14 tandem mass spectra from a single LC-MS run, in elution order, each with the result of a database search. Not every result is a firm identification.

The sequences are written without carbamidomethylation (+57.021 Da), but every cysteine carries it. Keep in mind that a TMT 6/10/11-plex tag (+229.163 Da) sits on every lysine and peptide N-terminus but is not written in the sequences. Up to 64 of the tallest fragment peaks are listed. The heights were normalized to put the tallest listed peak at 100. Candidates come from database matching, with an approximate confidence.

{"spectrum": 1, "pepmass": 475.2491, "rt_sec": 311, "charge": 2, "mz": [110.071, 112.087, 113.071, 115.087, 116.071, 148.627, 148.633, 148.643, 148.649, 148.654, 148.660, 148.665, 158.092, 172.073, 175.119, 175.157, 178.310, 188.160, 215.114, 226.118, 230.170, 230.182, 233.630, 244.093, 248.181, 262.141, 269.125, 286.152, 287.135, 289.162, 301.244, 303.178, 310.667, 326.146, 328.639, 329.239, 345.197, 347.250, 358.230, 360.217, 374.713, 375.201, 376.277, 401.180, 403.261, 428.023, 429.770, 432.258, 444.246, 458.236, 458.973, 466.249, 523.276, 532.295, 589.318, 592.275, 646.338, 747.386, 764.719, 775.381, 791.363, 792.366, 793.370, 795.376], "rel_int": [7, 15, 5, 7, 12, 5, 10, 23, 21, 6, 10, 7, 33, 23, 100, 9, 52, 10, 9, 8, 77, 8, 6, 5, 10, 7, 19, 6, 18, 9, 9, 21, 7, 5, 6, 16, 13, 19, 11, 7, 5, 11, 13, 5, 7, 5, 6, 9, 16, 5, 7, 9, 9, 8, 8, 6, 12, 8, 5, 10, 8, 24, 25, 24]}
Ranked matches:
1) QSSGGER [60%]
Measured neutral mass: 948.484 Da
Fragment assignments: 175.119 is y1, 592.275 is y6, 358.230 is b1, 532.295 is b3, 589.318 is b4, 646.338 is b5, 775.381 is b6, 158.092 is y1-NH3, 286.152 is y2-H2O, 287.135 is y2-NH3, 401.180 is y4-NH3, 747.386 is a6, 466.249 is p-H2O^2+, 244.093 is GGE internal, 112.087 is imm. R-NH3, 230.170 is intact tag

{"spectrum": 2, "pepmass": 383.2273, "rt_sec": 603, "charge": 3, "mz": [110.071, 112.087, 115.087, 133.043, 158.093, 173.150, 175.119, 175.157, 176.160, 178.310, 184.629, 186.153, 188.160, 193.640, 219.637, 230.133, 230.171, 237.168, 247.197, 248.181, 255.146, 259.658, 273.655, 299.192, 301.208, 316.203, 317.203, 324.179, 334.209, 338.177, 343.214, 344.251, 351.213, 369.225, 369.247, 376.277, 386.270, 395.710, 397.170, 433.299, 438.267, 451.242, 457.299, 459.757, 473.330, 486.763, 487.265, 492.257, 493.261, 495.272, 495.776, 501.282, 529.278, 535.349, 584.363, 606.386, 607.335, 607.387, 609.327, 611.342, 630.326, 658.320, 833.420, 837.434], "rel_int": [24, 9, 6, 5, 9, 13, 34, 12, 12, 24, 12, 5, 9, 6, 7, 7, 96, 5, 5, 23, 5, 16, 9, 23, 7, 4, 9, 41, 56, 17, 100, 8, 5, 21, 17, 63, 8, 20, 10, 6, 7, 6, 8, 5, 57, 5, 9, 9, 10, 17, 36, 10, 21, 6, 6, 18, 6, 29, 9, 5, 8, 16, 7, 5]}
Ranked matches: no confident match
Measured neutral mass: 1146.660 Da

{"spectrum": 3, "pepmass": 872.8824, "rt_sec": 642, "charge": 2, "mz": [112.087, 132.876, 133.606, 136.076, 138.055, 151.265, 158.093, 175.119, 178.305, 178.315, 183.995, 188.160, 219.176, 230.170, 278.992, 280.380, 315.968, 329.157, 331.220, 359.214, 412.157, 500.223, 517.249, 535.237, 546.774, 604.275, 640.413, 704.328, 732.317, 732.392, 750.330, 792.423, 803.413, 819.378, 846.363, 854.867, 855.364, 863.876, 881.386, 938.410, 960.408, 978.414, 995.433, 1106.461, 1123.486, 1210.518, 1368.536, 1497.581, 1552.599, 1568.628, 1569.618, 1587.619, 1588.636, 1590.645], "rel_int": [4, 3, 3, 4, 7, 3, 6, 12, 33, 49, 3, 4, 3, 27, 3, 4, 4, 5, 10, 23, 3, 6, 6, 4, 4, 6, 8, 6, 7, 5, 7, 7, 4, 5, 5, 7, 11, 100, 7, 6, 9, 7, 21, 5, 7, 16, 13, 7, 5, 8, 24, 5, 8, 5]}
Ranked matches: unknown
Measured neutral mass: 1743.750 Da

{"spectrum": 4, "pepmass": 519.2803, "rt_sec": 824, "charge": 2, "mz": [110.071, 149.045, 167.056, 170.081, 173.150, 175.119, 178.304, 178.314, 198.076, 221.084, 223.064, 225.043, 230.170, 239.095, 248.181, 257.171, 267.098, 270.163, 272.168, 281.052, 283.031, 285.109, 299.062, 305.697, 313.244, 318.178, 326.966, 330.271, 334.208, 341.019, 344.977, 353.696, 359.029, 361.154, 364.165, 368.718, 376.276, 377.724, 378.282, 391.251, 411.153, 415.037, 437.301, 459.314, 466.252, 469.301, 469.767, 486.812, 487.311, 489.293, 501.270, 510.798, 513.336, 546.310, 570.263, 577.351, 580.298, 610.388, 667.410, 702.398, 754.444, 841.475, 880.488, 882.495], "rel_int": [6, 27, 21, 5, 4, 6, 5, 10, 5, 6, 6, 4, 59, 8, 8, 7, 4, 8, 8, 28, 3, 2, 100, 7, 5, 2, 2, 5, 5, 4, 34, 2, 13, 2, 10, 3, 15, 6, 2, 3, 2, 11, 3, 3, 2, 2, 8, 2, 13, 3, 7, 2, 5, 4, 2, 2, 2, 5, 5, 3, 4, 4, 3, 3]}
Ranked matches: no peptide assigned
Measured neutral mass: 1036.546 Da

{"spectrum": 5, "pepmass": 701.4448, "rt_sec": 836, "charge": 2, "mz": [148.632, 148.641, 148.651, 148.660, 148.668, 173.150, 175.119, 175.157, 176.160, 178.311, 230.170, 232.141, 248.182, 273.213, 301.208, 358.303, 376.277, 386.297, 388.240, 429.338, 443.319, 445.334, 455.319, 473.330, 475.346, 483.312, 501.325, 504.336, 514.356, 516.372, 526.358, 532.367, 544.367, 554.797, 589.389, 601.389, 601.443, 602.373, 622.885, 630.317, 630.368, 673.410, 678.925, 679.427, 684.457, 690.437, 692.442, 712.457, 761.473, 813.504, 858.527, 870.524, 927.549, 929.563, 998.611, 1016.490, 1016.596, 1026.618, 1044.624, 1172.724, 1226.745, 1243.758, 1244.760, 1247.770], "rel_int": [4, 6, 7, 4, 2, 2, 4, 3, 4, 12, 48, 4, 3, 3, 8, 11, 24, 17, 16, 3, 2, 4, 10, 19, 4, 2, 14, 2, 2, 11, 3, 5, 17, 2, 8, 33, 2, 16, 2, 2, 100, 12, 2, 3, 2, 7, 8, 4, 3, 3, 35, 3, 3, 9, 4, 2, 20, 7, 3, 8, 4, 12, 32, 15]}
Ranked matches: no reliable match
Measured neutral mass: 1400.875 Da

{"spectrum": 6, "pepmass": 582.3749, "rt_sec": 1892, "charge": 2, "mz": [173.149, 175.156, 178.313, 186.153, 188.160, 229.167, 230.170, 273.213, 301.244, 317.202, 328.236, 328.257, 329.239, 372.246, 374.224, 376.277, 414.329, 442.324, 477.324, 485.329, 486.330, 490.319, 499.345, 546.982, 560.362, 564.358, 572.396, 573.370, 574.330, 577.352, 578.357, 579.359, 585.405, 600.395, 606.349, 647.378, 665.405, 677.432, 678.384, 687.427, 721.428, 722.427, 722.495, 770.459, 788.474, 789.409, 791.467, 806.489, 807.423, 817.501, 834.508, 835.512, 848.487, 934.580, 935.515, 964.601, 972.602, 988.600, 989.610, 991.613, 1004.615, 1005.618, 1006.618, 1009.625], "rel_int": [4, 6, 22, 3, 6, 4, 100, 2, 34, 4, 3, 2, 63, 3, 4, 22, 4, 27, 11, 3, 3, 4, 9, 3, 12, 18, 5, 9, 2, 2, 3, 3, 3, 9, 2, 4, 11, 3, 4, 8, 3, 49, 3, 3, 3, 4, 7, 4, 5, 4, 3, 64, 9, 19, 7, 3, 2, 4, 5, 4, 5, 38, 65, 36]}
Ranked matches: unknown
Measured neutral mass: 1162.735 Da

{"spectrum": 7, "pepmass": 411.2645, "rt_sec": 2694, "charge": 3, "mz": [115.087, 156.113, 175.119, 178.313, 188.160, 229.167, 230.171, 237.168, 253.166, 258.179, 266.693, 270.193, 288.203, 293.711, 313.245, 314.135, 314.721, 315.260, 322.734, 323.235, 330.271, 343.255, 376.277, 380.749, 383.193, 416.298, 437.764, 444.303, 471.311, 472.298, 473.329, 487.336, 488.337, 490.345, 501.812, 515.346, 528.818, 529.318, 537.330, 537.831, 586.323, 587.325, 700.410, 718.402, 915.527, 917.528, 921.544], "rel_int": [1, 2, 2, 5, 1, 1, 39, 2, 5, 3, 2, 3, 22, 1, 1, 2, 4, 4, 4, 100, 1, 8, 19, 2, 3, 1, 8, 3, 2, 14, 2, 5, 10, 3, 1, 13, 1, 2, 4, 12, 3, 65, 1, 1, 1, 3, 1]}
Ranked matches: unknown
Measured neutral mass: 1230.772 Da

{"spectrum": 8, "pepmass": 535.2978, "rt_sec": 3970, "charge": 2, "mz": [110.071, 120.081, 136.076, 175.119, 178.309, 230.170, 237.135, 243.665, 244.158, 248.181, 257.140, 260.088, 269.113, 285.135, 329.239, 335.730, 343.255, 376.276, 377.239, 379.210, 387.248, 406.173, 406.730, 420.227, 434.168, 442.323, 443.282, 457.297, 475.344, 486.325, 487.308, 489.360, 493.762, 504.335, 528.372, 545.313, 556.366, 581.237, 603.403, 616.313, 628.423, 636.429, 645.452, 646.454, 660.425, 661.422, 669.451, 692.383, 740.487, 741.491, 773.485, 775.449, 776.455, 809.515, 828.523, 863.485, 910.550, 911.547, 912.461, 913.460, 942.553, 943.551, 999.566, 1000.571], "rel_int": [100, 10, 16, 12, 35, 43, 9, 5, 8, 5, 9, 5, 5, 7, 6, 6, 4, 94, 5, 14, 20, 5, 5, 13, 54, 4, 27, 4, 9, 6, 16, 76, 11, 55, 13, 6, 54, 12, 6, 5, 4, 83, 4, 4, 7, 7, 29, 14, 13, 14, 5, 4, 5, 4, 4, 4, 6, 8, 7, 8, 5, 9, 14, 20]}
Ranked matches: not identified
Measured neutral mass: 1068.581 Da
Part of the spectrum fits: VNILASDGVQK (3+), giving 376.276 is y1, 443.282 is b2, 504.335 is y2, 556.366 is b3, 603.403 is y3, 660.425 is y4, 669.451 is b4, 740.487 is b5, 775.449 is y5, 999.566 is b8

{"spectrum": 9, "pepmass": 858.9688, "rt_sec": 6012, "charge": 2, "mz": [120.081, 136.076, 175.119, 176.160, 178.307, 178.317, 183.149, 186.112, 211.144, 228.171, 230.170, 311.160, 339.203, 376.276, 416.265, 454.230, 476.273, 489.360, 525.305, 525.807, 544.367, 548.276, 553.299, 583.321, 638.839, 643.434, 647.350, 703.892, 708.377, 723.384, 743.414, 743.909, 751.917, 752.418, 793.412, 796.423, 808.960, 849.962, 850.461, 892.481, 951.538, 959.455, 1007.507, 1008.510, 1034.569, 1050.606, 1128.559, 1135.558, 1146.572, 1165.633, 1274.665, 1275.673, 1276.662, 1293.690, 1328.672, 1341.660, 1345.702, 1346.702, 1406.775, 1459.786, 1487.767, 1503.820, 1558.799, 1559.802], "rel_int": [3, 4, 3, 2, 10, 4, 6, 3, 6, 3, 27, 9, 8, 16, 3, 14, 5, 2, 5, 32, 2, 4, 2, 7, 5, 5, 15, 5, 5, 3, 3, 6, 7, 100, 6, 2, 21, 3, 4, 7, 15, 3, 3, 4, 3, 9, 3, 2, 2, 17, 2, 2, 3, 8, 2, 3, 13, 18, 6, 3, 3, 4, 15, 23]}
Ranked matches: unassigned
Measured neutral mass: 1715.923 Da

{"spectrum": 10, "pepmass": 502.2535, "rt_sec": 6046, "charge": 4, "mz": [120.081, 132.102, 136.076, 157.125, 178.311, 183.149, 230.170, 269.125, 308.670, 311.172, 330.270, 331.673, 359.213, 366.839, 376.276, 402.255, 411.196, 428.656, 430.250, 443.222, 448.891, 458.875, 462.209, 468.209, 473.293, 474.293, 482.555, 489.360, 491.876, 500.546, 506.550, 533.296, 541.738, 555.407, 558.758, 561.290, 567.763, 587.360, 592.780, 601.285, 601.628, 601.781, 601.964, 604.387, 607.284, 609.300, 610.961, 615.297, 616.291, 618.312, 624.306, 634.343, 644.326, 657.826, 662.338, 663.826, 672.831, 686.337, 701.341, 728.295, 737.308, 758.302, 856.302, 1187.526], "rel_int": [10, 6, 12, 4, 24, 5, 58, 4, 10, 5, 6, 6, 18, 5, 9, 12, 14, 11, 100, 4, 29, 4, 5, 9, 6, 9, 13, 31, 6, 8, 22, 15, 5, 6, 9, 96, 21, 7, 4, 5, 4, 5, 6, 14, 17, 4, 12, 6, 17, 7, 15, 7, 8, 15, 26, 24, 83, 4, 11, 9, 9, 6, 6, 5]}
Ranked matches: unknown
Measured neutral mass: 2004.985 Da

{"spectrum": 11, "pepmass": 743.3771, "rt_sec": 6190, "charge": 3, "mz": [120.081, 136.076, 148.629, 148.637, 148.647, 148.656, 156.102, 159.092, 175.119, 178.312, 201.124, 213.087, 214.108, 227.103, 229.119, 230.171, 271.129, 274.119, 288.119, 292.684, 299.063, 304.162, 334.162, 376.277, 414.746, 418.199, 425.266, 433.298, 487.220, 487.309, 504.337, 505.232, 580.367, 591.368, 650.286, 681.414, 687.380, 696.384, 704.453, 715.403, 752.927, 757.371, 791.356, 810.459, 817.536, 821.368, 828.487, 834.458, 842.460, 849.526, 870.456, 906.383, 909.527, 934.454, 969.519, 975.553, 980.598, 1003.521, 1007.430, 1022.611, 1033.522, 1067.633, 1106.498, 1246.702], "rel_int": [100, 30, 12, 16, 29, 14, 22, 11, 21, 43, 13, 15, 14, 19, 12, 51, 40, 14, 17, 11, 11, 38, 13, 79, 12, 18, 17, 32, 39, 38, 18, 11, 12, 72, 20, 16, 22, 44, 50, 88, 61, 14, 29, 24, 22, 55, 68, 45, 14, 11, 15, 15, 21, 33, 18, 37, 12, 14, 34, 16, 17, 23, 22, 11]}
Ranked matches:
1) GSIPMIFFVTDGSVEDER [99%]
Elemental formula: C96[13C]4H155N22[15N]O32S | Matched intensity: 31% | Measured neutral mass: 2227.109 Da
Fragment assignments: 175.119 is y1, 304.162 is y2, 791.356 is y7, 906.383 is y8, 1007.430 is y9, 1106.498 is y10, 757.371 is y13^2+, 487.309 is b3, 715.403 is b5, 828.487 is b6, 975.553 is b7, 120.081 is imm. F, 230.171 is intact tag
Probable co-eluting peptide: TM[Oxidation]NDGGIVPDLTTYSHLVETFGK (4+), giving 376.277 is y1, 433.298 is y2, 580.367 is y3, 681.414 is y4, 810.459 is y5, 821.368 is b6, 909.527 is y6, 934.454 is b7, 1022.611 is y7, 1033.522 is b8, 1246.702 is y9

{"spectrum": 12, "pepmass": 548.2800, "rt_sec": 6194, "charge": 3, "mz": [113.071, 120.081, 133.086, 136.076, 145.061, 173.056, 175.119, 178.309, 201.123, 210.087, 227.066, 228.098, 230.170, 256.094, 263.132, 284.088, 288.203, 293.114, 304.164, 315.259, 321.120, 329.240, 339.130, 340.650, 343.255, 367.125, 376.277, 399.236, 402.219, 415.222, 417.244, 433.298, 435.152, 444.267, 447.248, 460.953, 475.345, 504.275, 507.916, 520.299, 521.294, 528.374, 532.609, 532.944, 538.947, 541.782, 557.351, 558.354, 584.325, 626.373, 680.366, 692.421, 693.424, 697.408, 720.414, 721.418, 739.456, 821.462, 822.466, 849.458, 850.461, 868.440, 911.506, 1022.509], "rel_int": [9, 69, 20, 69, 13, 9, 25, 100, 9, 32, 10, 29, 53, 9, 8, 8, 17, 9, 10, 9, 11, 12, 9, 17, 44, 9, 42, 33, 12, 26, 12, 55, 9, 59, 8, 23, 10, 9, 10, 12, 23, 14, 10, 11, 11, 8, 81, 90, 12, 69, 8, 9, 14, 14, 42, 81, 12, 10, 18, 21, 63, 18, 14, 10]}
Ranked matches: not identified
Measured neutral mass: 1641.818 Da

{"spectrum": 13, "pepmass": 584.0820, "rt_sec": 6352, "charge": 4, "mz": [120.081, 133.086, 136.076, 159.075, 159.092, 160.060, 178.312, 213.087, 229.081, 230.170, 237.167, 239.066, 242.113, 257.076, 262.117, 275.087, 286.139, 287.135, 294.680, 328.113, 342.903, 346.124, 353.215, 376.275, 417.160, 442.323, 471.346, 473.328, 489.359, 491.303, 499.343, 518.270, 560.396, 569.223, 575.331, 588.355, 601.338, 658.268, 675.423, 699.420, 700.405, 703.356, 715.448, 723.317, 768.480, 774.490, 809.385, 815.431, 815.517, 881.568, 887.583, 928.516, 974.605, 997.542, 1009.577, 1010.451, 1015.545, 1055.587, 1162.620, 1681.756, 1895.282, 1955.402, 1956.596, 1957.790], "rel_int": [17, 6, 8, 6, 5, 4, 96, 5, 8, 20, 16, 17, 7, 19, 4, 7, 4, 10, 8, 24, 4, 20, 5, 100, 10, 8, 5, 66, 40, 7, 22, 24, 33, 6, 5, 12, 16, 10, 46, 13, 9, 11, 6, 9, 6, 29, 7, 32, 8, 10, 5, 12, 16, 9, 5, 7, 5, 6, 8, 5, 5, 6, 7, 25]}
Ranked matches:
1) LEEVDLSFNELAGTLPK [99%]
Elemental formula: C100[13C]8H175N21[15N]2O33 | Matched intensity: 32% | Measured neutral mass: 2332.299 Da
Fragment assignments: 376.275 is y1, 473.328 is y2, 237.167 is y2^2+, 815.517 is y6, 601.338 is b3, 700.405 is b4, 815.431 is b5, 928.516 is b6, 1015.545 is b7, 1162.620 is b8, 997.542 is b7-H2O, 120.081 is imm. F, 230.170 is intact tag

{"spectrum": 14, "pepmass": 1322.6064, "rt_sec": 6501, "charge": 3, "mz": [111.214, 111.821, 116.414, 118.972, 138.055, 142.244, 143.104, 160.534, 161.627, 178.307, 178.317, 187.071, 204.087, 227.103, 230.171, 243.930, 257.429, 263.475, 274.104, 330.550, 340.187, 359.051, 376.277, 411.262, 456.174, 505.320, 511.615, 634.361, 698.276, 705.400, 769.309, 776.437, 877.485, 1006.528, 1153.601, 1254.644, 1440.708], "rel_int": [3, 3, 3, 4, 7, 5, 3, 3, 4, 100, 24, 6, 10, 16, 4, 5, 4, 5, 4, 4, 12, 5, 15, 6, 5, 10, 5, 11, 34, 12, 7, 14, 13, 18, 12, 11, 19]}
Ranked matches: unidentified
Measured neutral mass: 3964.797 Da

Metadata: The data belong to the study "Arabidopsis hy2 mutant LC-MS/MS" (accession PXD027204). The analysed material came from Arabidopsis thaliana. Digestion protease: trypsin. Spectra were recorded on Orbitrap Fusion Lumos using HCD fragmentation.